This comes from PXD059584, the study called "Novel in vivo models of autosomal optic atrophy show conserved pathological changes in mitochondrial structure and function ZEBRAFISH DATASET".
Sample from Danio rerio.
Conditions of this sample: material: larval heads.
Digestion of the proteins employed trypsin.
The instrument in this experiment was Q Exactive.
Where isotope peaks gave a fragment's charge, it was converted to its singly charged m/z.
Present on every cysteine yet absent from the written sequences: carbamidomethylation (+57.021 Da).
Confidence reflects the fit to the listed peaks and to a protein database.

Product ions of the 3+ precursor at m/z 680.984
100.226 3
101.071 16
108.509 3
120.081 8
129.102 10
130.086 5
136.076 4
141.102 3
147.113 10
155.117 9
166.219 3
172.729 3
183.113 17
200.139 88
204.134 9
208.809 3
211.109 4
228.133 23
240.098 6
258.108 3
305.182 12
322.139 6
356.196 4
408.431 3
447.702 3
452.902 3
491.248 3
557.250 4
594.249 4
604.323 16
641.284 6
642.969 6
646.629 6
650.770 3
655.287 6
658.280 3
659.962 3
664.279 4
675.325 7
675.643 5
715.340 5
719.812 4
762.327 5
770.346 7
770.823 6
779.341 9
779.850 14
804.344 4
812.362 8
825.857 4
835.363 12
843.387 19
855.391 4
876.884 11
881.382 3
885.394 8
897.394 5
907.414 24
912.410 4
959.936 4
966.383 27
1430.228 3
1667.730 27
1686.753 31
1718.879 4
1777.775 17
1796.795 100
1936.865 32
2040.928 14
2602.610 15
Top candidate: NLQQEISDLTEQLGETGK plus a calcium ion in place of two protons (+37.947 Da), site not determined [0.45]; or NLQQEISDLTEQIGETGK with a calcium ion in place of two protons (+37.947 Da); the site is not settled [0.45]
The sequence fits with Ile and with Leu.
Precursor neutral mass: 2039.930 Da
Fragment ions (best match): y16-NH3+ at 1796.795, a2+ at 200.139, y15-H2O+ at 1667.730, y16++ at 907.414, b2+ at 228.133, y15++ at 843.387, y6+ at 604.323, imm Q at 101.071, y14++ iso1 at 779.850, precursor+ at 2040.928, y3+ at 305.182, y1-H2O+ at 129.102, y1+ at 147.113, y14++ at 779.341, y2+ at 204.134, y14-H2O++ at 770.346, internal QE-H2O at 240.098, y17+++ at 642.969, y1-NH3+ at 130.086, y10++ at 557.250, b2-NH3+ at 211.109, b3+ at 356.196, y8-H2O+ at 881.382, y5+ at 491.248, y12++ at 658.280, internal QE at 258.108